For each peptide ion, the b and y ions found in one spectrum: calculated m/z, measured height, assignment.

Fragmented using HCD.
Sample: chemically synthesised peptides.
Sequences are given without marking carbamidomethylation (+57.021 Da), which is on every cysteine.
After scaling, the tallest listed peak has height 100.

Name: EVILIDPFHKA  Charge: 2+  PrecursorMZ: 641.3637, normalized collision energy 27
(218.150, 15%) [y(2)] (229.118, 82%) [b(2)] (342.202, 77%) [b(3)] (355.209, 10%) [y(3)] (414.224, 5%) [y(7)²⁺] (455.286, 46%) [b(4)] (470.766, 18%) [y(8)²⁺] (502.277, 5%) [y(4)]
(527.308, 56%) [y(9)²⁺] (568.370, 10%) [b(5)] (599.330, 85%) [y(5)] (683.397, 8%) [b(6)] (714.357, 85%) [y(6)] (827.441, 100%) [y(7)] (940.525, 90%) [y(8)] (1053.609, 56%) [y(9)]
(1064.578, 8%) [b(9)]

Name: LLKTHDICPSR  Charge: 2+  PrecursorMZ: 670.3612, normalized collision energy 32
(175.119, 14%) [y(1)] (227.175, 8%) [b(2)] (262.151, 1%) [y(2)] (355.270, 7%) [b(3)] (359.204, 19%) [y(3)] (442.706, 35%) [y(7)²⁺] (456.318, 20%) [b(4)] (493.230, 24%) [y(8)²⁺]
(519.234, 24%) [y(4)] (557.277, 75%) [y(9)²⁺] (593.377, 3%) [b(5)] (613.819, 30%) [y(10)²⁺] (632.318, 53%) [y(5)] (708.404, 9%) [b(6)] (747.345, 56%) [y(6)] (821.488, 5%) [b(7)]
(884.404, 79%) [y(7)] (981.519, 4%) [b(8)] (985.452, 100%) [y(8)] (1113.547, 30%) [y(9)] (1165.603, 1%) [b(10)] (1226.631, 2%) [y(10)]

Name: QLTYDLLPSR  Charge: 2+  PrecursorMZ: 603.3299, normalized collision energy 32
(175.119, 10%) [y(1)] (242.150, 16%) [b(2)] (262.151, 3%) [y(2)] (343.198, 9%) [b(3)] (359.204, 78%) [y(3)] (472.288, 37%) [y(4)] (585.372, 55%) [y(5)] (700.399, 63%) [y(6)]
(863.462, 45%) [y(7)] (964.510, 100%) [y(8)] (1077.594, 8%) [y(9)]

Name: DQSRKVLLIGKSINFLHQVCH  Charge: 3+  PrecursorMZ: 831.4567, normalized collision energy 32
(156.077, 100%) [y(1)] (244.093, 4%) [b(2)] (316.107, 30%) [y(2)] (357.698, 2%) [b(6)²⁺] (414.240, 6%) [b(7)²⁺] (415.176, 38%) [y(3)] (470.782, 5%) [b(8)²⁺] (527.324, 4%) [b(9)²⁺]
(543.234, 13%) [y(4)] (619.883, 20%) [b(11)²⁺] (627.806, 5%) [y(10)²⁺] (663.399, 18%) [b(12)²⁺] (680.293, 17%) [y(5)] (691.854, 3%) [y(11)²⁺] (714.389, 7%) [b(6)] (719.941, 6%) [b(13)²⁺]
(776.962, 7%) [b(14)²⁺] (827.473, 10%) [b(7)] (850.496, 6%) [b(15)²⁺] (907.038, 8%) [b(16)²⁺] (975.568, 13%) [b(17)²⁺] (1039.597, 10%) [b(18)²⁺] (1053.641, 15%) [b(9)] (1089.131, 12%) [b(19)²⁺]
(1110.663, 9%) [b(10)] (1167.573, 4%) [y(9)] (1169.147, 7%) [b(20)²⁺] (1254.605, 10%) [y(10)]

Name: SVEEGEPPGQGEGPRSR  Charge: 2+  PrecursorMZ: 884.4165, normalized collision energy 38
(175.119, 8%) [y(1)] (187.108, 18%) [b(2)] (262.151, 5%) [y(2)] (316.150, 5%) [b(3)] (472.239, 5%) [y(9)²⁺] (502.214, 2%) [b(5)] (515.305, 2%) [y(4)] (520.765, 25%) [y(10)²⁺]
(569.292, 100%) [y(11)²⁺] (572.326, 13%) [y(5)] (631.257, 1%) [b(6)] (662.324, 12%) [y(13)²⁺] (701.369, 1%) [y(6)] (726.845, 5%) [y(14)²⁺] (728.310, 1%) [b(7)] (758.390, 3%) [y(7)]
(791.366, 4%) [y(15)²⁺] (886.449, 1%) [y(8)] (943.470, 4%) [y(9)] (1040.523, 8%) [y(10)] (1137.576, 13%) [y(11)] (1323.640, 2%) [y(13)]

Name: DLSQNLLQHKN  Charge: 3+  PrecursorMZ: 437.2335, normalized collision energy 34
(133.061, 24%) [y(1)] (199.611, 2%) [y(3)²⁺] (229.118, 68%) [b(2)] (261.156, 61%) [y(2)] (263.640, 2%) [y(4)²⁺] (316.150, 5%) [b(3)] (320.182, 10%) [y(5)²⁺] (376.724, 13%) [y(6)²⁺]
(398.215, 79%) [y(3)] (433.746, 24%) [y(7)²⁺] (497.775, 10%) [y(8)²⁺] (526.273, 27%) [y(4)] (541.291, 100%) [y(9)²⁺] (558.252, 3%) [b(5)] (589.320, 2%) [b(10)²⁺] (639.357, 40%) [y(5)]
(752.441, 19%) [y(6)] (866.484, 35%) [y(7)]